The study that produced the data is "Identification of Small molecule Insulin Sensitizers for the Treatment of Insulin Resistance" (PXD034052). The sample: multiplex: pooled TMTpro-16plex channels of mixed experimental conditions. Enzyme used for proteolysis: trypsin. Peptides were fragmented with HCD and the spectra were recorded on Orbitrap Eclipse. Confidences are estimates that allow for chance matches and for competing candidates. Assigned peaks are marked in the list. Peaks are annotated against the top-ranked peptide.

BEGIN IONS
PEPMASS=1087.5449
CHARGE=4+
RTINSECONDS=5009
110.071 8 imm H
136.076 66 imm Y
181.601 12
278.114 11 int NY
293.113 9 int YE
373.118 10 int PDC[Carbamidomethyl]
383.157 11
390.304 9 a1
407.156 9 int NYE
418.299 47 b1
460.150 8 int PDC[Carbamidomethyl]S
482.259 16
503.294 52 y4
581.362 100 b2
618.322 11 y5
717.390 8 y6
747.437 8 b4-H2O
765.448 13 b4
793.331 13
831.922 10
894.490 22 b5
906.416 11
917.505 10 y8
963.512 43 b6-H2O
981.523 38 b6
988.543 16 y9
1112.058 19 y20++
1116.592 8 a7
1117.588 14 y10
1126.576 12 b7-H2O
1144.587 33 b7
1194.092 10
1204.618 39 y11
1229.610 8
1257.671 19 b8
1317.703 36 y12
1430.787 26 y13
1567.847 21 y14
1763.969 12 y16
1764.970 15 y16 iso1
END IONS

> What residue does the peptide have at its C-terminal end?
It is arginine (R).

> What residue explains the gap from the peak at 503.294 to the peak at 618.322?
Delta = 115.028; match: aspartate (D) (residue mass 115.027).

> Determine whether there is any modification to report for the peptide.
Yes, this peptide carries a TMTpro tag on the N-terminus and carbamidomethylation on C18.

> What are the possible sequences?
[TMTpro]-LYPSESYLQNYEVAYPDC[Carbamidomethyl]SPVHLISEASLVDLNTR (confidence 99%)

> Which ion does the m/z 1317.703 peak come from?
mz=1317.703; ion=y12; description=the last 12 residues (ISEASLVDLNTR), charge 1+